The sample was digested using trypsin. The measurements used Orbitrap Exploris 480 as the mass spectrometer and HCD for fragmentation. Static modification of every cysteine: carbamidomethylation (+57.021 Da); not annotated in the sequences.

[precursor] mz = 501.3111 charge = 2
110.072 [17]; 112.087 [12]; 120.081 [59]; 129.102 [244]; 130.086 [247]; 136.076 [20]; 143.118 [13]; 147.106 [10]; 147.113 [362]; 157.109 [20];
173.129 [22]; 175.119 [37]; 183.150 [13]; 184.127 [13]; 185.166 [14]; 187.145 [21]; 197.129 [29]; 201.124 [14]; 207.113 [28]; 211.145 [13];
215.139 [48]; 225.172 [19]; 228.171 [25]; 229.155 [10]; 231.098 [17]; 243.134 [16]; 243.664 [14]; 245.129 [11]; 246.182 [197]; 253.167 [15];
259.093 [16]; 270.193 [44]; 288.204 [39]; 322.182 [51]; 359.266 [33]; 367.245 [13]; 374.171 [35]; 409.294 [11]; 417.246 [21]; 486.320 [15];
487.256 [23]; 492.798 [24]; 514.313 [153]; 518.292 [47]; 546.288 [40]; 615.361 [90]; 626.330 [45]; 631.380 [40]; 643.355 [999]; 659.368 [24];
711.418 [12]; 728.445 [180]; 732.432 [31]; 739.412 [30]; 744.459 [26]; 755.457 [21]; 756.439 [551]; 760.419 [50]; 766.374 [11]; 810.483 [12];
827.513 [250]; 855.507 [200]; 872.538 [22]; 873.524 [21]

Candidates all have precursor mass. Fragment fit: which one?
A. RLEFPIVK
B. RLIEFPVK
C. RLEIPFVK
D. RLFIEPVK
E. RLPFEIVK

Final answer: E, RLPFEIVK. Matching b and y ions: 9 for A, 6 for B, 6 for C, 6 for D and 11 for E.

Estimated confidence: very high, 99%
What each peak is:
* 643.36 = b(5)
* 756.44 = b(6)
* 147.11 = y(1)
* 827.51 = a(7)
* 130.09 = y(1)-NH3
* 129.10 = y(1)-H2O
* 855.51 = b(7)
* 246.18 = y(2)
* 728.45 = a(6)
* 514.31 = b(4)
* 615.36 = a(5)
* 120.08 = immonium F
* 322.18 = b(5)^2
* 215.14 = internal EI-CO
* 626.33 = b(5)-NH3
* 270.19 = b(2)
* 374.17 = internal PFE
* 359.27 = y(3)
* 732.43 = y(6)
* 739.41 = b(6)-NH3
* 228.17 = y(2)-H2O
* 492.80 = parent-NH3^2
* 487.26 = internal LPFE
* 243.13 = internal EI
* 253.17 = b(2)-NH3
* 486.32 = a(4)
* 183.15 = internal LP-CO
* 211.15 = internal LP
* 367.25 = b(3)
* 112.09 = immonium R-NH3
* 245.13 = internal PF
* 229.16 = y(2)-NH3